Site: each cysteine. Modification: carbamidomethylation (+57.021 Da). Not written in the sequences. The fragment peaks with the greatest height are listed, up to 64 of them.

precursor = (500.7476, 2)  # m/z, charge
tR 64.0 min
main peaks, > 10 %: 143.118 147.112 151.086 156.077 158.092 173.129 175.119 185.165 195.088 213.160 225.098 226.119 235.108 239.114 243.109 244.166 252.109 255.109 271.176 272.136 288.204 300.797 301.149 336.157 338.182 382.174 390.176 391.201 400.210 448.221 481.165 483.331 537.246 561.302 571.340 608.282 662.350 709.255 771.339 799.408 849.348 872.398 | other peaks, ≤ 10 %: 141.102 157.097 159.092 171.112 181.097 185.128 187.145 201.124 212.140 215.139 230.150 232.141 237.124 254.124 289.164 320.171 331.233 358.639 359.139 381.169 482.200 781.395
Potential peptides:
1. KTYAFFSH [very strong, 99%]
PTMs: none; Theoretical neutral mass: 999.4814 Da; Precursor mass error: -0.8 ppm; Bonds covered: 7 of 7; Protein: Alpha-aminoadipic semialdehyde synthase, mitochondrial (Aass, A2VCW9); Termini: one end was not made by the enzyme; Stretches of unproven order: none
Matched peaks:
y(1): 156.077
y(2): 243.109
y(6): 771.339
y(2)-18: 225.098
y(3): 390.176
y(4): 537.246
y(7): 872.398
y(5): 608.282
YAF internal: 382.174
TYA internal: 336.157
b(2)-18: 212.140
b(2): 230.150

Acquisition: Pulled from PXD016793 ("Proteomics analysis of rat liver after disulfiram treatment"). The sample material stems from Rattus norvegicus. The sample: strain: Sprague-Dawley; material: liver; treatment: none (standard diet alone); dose: 0 mg/kg body weight; medium: standard diet; time: 12 weeks. The protease used was trypsin. Spectra were acquired by HCD fragmentation; the instrument was Q Exactive.